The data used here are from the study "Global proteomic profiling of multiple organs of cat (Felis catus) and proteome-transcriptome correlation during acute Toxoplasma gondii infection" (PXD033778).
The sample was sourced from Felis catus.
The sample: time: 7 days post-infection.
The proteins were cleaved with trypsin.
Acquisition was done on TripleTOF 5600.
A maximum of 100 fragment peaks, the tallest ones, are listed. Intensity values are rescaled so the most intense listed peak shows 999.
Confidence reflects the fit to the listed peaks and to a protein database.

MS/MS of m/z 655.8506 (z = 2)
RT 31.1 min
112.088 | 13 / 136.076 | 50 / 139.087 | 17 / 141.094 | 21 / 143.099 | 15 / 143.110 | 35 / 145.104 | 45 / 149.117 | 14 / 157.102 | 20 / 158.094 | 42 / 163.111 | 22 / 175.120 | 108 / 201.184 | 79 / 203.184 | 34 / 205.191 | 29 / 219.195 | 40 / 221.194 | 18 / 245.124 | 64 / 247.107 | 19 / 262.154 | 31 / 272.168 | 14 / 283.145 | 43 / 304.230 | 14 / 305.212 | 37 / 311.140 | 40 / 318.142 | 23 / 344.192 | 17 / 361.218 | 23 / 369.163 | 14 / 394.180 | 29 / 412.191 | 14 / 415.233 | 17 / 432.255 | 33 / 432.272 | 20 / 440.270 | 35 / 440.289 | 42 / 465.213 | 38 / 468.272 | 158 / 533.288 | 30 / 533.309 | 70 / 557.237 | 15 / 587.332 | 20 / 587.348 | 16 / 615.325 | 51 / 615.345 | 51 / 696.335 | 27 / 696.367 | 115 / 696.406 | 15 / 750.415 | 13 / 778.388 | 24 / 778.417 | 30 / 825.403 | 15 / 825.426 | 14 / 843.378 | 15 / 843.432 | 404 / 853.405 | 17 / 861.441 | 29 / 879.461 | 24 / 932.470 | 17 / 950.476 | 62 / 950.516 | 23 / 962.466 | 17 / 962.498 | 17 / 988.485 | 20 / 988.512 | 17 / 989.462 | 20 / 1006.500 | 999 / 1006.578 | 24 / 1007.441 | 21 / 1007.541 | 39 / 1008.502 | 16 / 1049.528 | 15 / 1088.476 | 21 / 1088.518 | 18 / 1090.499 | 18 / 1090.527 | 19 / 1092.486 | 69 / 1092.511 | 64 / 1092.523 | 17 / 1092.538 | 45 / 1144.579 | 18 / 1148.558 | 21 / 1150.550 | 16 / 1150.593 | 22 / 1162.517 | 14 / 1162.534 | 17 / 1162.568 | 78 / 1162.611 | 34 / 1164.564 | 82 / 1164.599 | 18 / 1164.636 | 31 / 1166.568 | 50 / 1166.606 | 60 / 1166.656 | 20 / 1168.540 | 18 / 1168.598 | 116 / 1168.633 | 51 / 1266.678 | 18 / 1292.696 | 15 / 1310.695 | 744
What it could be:
  [iTRAQ8plex]-YFYTAVSR (99%)
PTMs: an iTRAQ 8-plex tag on the N-terminus
Theoretical neutral mass: 1309.6973 Da
Precursor mass error: -8.2 ppm
Neutral mass: 1309.687 Da
Stretches of unproven order: none
Fragment ions:
  112.088 imm. R-NH3
  136.076 imm. Y
  158.094 y1-NH3
  175.120 y1
  245.124 y2-NH3
  262.154 y2
  305.212 whole tag
  344.192 y3-NH3
  361.218 y3
  415.233 y4-NH3
  432.255 y4
  440.289 a1
  468.272 b1
  533.309 y5
  587.348 a2
  615.345 b2
  696.367 y6
  750.415 a3
  778.417 b3
  825.426 y7-H2O
  843.432 y7
  861.441 b4-H2O
  879.461 b4
  932.470 b5-H2O
  950.476 b5